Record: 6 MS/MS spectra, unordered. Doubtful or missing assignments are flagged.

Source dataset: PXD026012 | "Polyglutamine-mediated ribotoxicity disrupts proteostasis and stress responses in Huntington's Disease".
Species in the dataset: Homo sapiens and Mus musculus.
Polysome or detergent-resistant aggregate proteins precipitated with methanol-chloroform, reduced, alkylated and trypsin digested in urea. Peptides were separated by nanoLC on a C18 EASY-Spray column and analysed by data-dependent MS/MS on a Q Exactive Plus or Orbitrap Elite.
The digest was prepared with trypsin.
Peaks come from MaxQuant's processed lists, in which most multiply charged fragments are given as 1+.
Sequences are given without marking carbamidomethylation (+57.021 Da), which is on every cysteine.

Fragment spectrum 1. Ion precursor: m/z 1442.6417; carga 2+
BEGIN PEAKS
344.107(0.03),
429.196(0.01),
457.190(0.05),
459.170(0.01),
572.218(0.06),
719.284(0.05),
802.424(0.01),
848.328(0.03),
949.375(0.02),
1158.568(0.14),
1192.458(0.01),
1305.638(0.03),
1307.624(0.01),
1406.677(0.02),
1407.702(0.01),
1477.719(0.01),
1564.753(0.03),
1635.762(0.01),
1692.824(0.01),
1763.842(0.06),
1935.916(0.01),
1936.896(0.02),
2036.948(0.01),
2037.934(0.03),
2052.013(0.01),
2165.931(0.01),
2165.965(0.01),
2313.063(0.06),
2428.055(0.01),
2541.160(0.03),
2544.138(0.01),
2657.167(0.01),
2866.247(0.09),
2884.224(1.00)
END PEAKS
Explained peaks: no ion series assigned
Leading candidate: none found
Neutral mass: 2883.269 Da

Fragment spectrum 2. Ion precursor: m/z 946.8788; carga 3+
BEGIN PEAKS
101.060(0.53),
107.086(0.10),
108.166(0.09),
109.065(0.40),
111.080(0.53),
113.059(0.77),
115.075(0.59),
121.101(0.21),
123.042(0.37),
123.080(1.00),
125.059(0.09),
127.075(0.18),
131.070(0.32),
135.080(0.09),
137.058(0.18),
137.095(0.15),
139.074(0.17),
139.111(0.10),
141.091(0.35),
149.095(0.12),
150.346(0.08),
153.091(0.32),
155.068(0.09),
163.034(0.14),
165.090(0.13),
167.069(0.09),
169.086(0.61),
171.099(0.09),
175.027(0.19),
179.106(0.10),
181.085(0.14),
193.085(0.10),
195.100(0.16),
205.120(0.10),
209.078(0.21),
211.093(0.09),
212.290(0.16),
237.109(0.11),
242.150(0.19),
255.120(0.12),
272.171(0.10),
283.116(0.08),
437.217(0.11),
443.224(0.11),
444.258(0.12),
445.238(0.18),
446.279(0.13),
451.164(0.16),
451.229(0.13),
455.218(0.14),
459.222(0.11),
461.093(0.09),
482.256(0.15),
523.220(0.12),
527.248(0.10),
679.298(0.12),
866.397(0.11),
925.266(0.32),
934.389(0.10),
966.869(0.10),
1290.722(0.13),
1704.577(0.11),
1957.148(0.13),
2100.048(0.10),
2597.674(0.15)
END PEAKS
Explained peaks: no ion series assigned
Leading candidate: none found
Neutral mass: 2837.615 Da

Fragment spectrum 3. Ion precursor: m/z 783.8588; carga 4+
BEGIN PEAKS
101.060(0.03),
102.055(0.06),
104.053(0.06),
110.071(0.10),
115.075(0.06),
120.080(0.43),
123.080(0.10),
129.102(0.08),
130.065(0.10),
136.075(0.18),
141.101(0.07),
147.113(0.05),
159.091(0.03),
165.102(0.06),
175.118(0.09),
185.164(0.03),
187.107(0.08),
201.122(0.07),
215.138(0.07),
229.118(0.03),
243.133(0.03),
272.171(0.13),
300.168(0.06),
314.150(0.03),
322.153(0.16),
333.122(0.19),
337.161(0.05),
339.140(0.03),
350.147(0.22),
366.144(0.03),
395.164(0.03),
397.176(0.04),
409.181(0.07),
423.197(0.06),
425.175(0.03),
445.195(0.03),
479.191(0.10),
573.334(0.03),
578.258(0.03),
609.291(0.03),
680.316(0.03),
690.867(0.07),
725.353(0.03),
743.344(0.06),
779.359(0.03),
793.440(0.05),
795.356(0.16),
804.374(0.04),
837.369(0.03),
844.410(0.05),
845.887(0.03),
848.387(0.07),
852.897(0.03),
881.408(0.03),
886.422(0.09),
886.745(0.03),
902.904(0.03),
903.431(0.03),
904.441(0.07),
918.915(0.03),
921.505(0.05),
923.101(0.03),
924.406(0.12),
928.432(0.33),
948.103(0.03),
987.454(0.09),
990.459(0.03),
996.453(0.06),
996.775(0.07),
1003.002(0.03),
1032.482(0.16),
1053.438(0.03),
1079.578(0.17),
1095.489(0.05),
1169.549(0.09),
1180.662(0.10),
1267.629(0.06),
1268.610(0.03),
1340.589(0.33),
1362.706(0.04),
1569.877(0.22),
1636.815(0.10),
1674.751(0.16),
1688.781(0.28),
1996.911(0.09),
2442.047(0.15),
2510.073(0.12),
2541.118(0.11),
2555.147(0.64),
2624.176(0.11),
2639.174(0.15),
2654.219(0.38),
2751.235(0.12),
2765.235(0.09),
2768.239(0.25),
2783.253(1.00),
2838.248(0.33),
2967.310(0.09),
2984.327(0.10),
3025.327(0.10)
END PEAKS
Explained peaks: no ion series assigned
Leading candidate: unassigned
Neutral mass: 3131.406 Da

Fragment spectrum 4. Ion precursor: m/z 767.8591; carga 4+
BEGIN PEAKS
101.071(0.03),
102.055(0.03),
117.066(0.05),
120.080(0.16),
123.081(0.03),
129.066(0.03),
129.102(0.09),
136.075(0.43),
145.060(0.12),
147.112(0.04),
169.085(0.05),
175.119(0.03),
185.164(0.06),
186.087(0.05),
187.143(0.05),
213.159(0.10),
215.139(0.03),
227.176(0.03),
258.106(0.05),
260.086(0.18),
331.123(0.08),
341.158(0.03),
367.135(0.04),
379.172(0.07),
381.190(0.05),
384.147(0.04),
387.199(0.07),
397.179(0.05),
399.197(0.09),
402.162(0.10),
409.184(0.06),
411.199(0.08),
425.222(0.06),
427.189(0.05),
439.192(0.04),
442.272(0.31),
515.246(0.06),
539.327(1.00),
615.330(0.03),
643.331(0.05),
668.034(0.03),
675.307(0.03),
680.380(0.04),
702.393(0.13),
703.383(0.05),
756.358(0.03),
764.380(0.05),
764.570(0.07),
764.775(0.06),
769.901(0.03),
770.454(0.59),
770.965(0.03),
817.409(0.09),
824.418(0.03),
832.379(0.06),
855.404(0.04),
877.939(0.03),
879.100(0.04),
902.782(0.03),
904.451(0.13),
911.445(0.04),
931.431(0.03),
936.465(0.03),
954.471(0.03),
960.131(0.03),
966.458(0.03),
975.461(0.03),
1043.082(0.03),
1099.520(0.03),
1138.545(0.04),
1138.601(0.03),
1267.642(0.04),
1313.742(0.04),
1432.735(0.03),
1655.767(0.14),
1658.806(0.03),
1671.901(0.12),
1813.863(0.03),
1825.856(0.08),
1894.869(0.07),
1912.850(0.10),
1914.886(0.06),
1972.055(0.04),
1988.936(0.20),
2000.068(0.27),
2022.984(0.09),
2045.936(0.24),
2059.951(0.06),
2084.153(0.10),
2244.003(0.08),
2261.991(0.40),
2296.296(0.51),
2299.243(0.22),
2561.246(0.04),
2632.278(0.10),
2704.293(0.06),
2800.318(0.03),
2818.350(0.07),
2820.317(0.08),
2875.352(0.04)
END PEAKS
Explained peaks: no ion series assigned
Leading candidate: unidentified
Neutral mass: 3067.407 Da

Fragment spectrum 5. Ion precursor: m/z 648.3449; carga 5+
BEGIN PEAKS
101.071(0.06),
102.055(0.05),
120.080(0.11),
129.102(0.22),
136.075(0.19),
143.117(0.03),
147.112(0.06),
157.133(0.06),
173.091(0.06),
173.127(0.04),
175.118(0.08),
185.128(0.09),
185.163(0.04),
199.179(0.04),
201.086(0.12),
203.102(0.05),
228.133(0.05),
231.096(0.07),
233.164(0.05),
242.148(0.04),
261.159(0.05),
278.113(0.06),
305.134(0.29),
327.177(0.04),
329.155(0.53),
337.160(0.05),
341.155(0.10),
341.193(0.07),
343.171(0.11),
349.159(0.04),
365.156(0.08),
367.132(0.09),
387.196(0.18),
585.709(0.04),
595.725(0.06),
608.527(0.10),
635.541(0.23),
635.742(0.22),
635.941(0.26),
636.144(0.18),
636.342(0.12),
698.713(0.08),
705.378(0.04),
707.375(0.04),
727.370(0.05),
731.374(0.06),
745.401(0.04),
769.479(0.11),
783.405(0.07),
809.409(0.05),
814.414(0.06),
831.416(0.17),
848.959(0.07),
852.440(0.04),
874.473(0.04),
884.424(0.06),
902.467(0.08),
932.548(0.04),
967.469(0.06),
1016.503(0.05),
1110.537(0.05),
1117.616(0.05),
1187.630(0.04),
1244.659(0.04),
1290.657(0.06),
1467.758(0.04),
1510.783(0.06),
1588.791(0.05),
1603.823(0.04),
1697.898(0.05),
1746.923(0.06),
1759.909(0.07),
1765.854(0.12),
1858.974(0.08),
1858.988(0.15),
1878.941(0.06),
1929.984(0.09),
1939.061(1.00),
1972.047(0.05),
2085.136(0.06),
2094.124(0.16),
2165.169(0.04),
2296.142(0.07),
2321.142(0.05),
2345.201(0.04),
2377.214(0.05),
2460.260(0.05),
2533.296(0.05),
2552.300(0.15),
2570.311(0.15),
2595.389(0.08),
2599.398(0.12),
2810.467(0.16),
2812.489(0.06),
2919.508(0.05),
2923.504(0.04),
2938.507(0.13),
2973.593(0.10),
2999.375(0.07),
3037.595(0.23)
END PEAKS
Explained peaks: no ion series assigned
Leading candidate: unidentified
Neutral mass: 3236.688 Da

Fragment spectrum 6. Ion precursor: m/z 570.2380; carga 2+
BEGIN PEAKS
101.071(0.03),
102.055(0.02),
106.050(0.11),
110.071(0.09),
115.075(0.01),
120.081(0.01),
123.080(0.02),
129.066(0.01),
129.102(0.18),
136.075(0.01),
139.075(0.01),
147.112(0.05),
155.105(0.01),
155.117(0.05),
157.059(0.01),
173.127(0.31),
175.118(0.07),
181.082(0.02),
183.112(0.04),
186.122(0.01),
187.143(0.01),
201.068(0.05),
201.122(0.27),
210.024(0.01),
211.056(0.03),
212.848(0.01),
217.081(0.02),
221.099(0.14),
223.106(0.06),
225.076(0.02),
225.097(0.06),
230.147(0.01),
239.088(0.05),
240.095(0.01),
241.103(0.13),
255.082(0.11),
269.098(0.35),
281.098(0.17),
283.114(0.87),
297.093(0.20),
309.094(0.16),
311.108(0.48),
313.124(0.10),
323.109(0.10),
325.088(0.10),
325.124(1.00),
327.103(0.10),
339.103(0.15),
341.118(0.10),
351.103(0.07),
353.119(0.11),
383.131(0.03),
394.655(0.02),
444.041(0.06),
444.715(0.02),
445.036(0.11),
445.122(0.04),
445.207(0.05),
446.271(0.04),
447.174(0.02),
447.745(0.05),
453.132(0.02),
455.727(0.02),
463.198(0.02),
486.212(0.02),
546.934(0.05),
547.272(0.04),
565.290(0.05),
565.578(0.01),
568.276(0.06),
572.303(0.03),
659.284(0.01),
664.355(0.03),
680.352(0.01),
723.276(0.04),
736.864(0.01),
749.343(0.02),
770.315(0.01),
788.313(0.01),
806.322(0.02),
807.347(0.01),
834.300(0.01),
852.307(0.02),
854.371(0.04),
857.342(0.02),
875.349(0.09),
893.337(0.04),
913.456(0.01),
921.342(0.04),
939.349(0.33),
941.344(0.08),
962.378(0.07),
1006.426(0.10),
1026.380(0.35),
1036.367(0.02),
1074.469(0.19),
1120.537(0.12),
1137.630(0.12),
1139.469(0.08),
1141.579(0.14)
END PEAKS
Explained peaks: no ion series assigned
Leading candidate: none found
Neutral mass: 1138.461 Da